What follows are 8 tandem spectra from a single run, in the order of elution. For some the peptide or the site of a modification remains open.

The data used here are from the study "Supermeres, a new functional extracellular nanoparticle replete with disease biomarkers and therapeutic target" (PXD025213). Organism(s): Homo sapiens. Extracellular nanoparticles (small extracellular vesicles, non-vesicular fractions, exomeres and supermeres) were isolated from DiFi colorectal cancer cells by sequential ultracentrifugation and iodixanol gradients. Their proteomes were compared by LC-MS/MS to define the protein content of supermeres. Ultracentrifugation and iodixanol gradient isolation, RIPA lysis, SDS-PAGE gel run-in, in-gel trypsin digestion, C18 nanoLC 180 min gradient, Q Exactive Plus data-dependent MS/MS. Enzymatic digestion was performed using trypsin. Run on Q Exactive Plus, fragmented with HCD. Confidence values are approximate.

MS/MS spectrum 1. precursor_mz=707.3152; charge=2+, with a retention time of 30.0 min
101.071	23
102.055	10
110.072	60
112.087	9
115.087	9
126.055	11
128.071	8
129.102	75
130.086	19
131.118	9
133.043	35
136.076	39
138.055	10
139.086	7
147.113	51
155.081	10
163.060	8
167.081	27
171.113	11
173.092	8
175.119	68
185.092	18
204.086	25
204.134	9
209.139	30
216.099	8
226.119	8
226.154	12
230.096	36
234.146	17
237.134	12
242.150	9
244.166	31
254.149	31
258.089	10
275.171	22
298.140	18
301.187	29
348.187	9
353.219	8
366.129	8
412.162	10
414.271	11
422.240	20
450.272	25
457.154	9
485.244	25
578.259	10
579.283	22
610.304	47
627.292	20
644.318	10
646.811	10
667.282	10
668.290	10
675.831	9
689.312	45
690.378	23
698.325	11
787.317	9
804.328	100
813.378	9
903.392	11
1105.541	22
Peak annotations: 147.113: y1 +K, 234.146: y2 +S, 348.187: y3 +N, 485.244: y4 +H, 804.328: y7 +PAC[+47.9847], 903.392: y8 +V, 627.292: y12++, 258.089: b2 +C[+57.0215]P, 412.162: b4 +PG, 610.304: b6 +VV, 129.102: y1-H2O, 130.086: y1-NH3, 787.317: y7-NH3, 133.043: a1, 230.096: a2, 254.149: int. PGV, 353.219: int. PGVV, 450.272: int. PPGVV, 110.072: imm. H
Proposed peptide: C[+57.0215]PPGVVPAC[+47.9847]HNSK 0.85 or another sequence or form 0.15
Mods: carbamidomethylation on C1 and trioxidation on C9
Share of listed intensity explained: 45%

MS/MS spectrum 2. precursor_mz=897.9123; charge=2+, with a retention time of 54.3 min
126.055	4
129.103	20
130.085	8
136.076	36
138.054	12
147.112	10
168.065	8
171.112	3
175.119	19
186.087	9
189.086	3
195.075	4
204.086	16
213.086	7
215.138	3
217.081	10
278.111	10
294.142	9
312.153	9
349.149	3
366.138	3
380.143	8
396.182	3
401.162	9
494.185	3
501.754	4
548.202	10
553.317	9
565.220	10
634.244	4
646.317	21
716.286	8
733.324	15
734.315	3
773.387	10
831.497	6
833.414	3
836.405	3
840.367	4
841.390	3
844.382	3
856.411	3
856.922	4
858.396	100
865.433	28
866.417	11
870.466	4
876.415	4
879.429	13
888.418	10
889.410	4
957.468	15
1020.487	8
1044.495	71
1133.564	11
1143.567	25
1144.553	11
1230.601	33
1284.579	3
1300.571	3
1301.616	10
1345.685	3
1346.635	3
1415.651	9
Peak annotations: 175.119: y1 +R, 646.317: y6, 858.396: y8 +PD, 957.468: y9 +V, 1044.495: y10 +S, 1143.567: y11 +V, 1230.601: y12 +S, 1301.616: y13 +A, 1415.651: y14 +N, 217.081: b2 +TD, 380.143: b3 +Y, 494.185: b4 +N, 565.220: b5 +A, 548.202: b5-NH3, 634.244: b6-H2O, 733.324: b7-H2O, 189.086: a2, 889.410: prec-NH3++, 186.087: int. NA, 213.086: int. PD, 278.111: int. YN, 312.153: int. VPD, 349.149: int. YNA, 136.076: imm. Y
Proposed peptide: TDYNASVSVPDSSGPE[+14.0157]R 0.85 or another sequence or form 0.15
Mods: methylation on E16
Share of listed intensity explained: 61%

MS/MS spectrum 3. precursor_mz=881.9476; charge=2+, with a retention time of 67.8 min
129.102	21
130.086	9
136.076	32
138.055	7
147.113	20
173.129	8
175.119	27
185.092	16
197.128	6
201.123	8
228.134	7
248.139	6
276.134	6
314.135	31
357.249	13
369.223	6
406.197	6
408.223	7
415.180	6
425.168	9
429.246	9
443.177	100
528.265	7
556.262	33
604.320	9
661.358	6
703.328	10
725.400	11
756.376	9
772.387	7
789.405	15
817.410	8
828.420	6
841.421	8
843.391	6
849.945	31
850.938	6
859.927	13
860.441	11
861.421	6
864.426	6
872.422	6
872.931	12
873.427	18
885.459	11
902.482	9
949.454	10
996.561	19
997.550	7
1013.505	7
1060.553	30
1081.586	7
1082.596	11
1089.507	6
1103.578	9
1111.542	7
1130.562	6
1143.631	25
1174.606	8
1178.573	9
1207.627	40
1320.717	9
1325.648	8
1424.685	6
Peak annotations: 147.113: y1 +K, 429.246: y4 +PNA, 789.405: y7 +GM[+15.9949]R, 902.482: y8 +I, 1060.553: y10 +GT, 1207.627: y11 +F, 604.320: y11++, 1320.717: y12 +I, 185.092: b2 +[+26.0157]-TG, 314.135: b3 +E, 443.177: b4 +E, 556.262: b5 +I, 703.328: b6 +F, 129.102: y1-H2O, 130.086: y1-NH3, 201.123: y2-NH3, 885.459: y8-NH3, 996.561: y10-CH4SO, 1143.631: y11-CH4SO, 425.168: b4-H2O, 843.391: b8-H2O, 1013.505: b10-H2O, 415.180: a4, 528.265: a5, 849.945: prec-CH4SO++, 872.931: prec-H2O++, 873.427: prec-NH3++
Proposed peptide: [+26.0157]-TGEEIFGTIGM[+15.9949]RPNAK 0.85 or another sequence or form 0.15
Mods: an acetaldehyde adduct on the N-terminus and oxidation on M11
Share of listed intensity explained: 61%

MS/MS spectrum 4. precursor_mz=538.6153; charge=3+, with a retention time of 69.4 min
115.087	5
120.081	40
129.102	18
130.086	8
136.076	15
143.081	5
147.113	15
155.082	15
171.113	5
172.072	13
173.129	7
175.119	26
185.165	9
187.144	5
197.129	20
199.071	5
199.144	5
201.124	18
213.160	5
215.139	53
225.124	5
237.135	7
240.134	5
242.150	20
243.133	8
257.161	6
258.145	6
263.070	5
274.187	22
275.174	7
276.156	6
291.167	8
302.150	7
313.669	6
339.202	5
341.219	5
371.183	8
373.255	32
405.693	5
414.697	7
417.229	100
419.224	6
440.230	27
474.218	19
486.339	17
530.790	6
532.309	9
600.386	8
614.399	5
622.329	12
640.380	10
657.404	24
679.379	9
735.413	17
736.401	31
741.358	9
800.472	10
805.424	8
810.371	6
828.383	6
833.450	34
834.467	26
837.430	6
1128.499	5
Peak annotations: 175.119: y1 +R, 274.187: y2 +V, 373.255: y3 +V, 486.339: y4 +L, 600.386: y5 +N, 657.404: y6 +G, 440.230: b3 +[+26.0157]-LYH, 313.669: b5++ +VS, 741.358: b6 +D, 371.183: b6++, 828.383: b7 +S, 414.697: b7++, 1128.499: b10 +EGN, 257.161: y2-NH3, 640.380: y6-NH3, 810.371: b7-H2O, 405.693: b7-H2O++, 275.174: a2, 136.076: imm. Y
Proposed peptide: [+26.0157]-LYHVSDSEGNLVVR 0.85 or another sequence or form 0.15
Mods: an acetaldehyde adduct on the N-terminus
Share of listed intensity explained: 28%

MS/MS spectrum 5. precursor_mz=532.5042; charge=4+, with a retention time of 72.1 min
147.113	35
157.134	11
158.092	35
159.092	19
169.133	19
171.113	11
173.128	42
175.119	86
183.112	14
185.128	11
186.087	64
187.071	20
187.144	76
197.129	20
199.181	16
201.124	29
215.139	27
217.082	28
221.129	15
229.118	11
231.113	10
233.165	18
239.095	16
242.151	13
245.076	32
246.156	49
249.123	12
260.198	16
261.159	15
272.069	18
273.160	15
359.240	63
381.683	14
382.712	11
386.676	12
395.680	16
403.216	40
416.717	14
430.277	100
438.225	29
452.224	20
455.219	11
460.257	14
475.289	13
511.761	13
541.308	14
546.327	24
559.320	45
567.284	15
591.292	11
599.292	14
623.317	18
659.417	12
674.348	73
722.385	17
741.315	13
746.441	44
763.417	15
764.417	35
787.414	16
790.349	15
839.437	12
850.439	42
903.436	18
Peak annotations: 175.119: y1 +R, 246.156: y2 +A, 359.240: y3 +L, 430.277: y4 +A, 559.320: y5 +E, 674.348: y6 +D, 790.349: b6, 395.680: b6++, 903.436: b7 +I, 452.224: b7++, 158.092: y1-NH3, 541.308: y5-H2O, 386.676: b6-H2O++, 839.437: b7-CH4SO
Proposed peptide: HKEM[+15.9949]TFIFTDGEDEALAR picked at isotope +1 0.90
Mods: oxidation on M4
Share of listed intensity explained: 34%

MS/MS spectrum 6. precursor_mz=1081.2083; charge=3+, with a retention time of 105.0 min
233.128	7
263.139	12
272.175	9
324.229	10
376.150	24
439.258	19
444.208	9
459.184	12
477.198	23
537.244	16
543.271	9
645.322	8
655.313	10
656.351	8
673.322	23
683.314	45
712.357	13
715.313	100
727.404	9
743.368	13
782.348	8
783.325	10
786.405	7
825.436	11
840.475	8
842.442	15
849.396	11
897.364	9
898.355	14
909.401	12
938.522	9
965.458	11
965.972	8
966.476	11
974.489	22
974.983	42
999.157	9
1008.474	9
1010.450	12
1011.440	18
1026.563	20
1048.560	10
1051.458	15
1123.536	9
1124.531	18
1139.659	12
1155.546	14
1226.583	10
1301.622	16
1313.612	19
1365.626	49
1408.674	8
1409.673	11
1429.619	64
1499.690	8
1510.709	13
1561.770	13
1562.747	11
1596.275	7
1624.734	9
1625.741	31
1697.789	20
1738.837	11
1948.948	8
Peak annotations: 537.244: y4, 965.458: y8, 1313.612: y11 +GYK, 743.368: b6, 842.442: b7 +V, 1026.563: b9 +LA, 272.175: a2
Proposed peptide: WLDTQVVLAMPYDTPVPGYKNNTVNTM[+15.9949]R picked at isotope +2 0.55 or another sequence or form 0.45

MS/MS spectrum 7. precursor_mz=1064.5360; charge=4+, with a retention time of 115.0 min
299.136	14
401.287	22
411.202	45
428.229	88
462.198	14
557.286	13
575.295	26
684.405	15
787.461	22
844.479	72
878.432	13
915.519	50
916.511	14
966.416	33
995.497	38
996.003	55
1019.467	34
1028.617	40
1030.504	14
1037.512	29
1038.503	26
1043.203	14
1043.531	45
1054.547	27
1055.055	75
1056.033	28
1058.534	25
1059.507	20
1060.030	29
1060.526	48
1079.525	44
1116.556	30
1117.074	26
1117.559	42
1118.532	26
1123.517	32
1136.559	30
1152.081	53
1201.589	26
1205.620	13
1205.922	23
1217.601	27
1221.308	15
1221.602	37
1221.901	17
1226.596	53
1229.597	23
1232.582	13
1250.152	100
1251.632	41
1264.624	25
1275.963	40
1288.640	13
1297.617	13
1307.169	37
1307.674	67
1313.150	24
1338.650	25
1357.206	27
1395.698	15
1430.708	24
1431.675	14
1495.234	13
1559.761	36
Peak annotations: 401.287: y3 +LLR, 995.497: y17++, 1060.030: y18++ +E, 1116.556: y19++ +L, 1152.081: y20++ +A, 1250.152: y22++ +PV, 1307.674: y23++ +N[+0.9840], 1357.206: y24++ +V, 1430.708: y25++ +M[+15.9949], 1495.234: y26++ +E, 1559.761: y27++ +E, 1275.963: y33+++, 428.229: b3 +QLW, 575.295: b4 +F, 1264.624: b10, 411.202: b3-NH3, 557.286: b4-H2O, 1019.467: b8-NH3, 1117.559: b9-H2O, 1118.532: b9-NH3, 1059.507: prec-H2O++++, 299.136: int. PSN, 462.198: int. PSNY, 996.003: y17++ isotope, 1060.526: y18++ isotope
Proposed peptide: QLWFPSNYVEEM[+15.9949]VN[+0.9840]PVALEPEREHLDENSPLGDLLR picked at isotope +2 0.65 or QLWFPSNYVEEM[+15.9949]VNPVALEPEREHLDENSPLGDLLR picked at isotope +3 0.20 or another sequence or form 0.15

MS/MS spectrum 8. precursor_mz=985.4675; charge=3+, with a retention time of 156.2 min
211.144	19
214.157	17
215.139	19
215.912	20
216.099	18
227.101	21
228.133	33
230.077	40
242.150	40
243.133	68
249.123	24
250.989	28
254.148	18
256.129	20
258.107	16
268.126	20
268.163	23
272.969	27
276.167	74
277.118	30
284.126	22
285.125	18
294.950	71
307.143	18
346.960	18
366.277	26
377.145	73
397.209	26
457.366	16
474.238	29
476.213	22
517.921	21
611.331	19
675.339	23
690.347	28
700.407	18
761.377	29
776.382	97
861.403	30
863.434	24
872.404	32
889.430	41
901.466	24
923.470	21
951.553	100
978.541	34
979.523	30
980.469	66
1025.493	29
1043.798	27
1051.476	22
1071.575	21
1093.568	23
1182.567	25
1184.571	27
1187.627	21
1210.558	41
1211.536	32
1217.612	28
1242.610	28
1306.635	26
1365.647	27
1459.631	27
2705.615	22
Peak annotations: 776.382: y7, 1051.476: y18++, 1182.567: y20++ +VY, 230.077: b2 +DN, 377.145: b3 +F, 476.213: b4 +V, 980.469: b8, 1093.568: b9 +L
Proposed peptide: DNFVIVYELLDELM[+15.9949]DFGFPQTTDSK picked at isotope +2 0.75 or another sequence or form 0.25